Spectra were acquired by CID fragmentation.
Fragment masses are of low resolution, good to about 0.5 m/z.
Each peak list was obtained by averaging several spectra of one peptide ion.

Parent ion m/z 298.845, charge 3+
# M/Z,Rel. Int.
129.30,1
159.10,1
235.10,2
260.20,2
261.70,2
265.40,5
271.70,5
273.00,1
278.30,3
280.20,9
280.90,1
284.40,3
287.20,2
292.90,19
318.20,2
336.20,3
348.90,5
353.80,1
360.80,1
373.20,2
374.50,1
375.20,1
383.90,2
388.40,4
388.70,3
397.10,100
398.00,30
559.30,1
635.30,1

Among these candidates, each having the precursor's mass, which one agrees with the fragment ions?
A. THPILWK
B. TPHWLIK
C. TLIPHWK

B, which is TPHWLIK.

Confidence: high, 99%
Interpreted peaks: 260.20 = y2, 280.20 = y4 2+, 292.90 = prec-H2O 3+, 336.20 = b3, 348.90 = y5 2+, 373.20 = y3, 397.10 = y6 2+, 559.30 = y4, 635.30 = b5